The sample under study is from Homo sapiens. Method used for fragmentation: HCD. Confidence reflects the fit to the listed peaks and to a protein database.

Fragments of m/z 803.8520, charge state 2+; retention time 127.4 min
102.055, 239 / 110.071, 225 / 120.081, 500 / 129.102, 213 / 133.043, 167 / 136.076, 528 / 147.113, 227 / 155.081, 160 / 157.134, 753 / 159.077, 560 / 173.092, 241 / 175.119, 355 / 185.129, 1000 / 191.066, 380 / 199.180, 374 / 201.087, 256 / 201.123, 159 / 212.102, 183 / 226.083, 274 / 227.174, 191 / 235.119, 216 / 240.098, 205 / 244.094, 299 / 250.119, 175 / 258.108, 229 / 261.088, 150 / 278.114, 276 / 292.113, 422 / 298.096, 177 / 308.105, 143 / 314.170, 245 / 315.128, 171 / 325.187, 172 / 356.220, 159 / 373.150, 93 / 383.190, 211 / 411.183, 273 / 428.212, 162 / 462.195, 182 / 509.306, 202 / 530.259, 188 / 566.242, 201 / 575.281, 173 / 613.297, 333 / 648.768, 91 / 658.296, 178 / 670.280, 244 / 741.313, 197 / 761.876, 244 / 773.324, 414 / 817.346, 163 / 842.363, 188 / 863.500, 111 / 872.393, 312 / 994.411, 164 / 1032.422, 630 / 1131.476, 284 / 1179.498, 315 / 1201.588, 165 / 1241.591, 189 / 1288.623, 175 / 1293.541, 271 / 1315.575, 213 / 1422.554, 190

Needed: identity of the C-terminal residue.
The residue is aspartate (D).

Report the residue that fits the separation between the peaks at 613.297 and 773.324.
The peaks are 160.027 apart, matching cysteine (C) with carbamidomethylation with residue mass 160.031.

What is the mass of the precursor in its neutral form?
1605.689 Da, the result of (m/z minus 1.00728) times 2.

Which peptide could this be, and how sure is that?
LAENFC(+57.02)VC(+57.02)HLATGD
Certainty: high

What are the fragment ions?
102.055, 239 imm(E) / 110.071, 225 imm(H) / 120.081, 500 imm(F) / 129.102, 213 ? / 133.043, 167 imm(C(cam)) / 136.076, 528 ? / 147.113, 227 ? / 155.081, 160 int AT-H2O / 157.134, 753 a2 / 159.077, 560 int TG / 173.092, 241 int AT / 175.119, 355 ? / 185.129, 1000 b2 / 191.066, 380 y2 / 199.180, 374 ? / 201.087, 256 int AE / 201.123, 159 ? / 212.102, 183 ? / 226.083, 274 int EN-H2O / 227.174, 191 ? / 235.119, 216 ? / 240.098, 205 ? / 244.094, 299 int EN / 250.119, 175 ? / 258.108, 229 ? / 261.088, 150 ? / 278.114, 276 ? / 292.113, 422 y3 / 298.096, 177 int C(+57.02)H / 308.105, 143 int FC(+57.02) / 314.170, 245 b3 / 315.128, 171 int AEN / 325.187, 172 ? / 356.220, 159 ? / 373.150, 93 ? / 383.190, 211 ? / 411.183, 273 b4-NH3 / 428.212, 162 b4 / 462.195, 182 int AENF / 509.306, 202 ? / 530.259, 188 ? / 566.242, 201 b9++ / 575.281, 173 b5 / 613.297, 333 y6 / 648.768, 91 ? / 658.296, 178 b11++ / 670.280, 244 ? / 741.313, 197 ? / 761.876, 244 ? / 773.324, 414 y7 / 817.346, 163 b7-NH3 / 842.363, 188 ? / 863.500, 111 ? / 872.393, 312 y8 / 994.411, 164 b8 / 1032.422, 630 y9 / 1131.476, 284 b9 / 1179.498, 315 y10 / 1201.588, 165 ? / 1241.591, 189 ? / 1288.623, 175 ? / 1293.541, 271 y11 / 1315.575, 213 b11 / 1422.554, 190 ?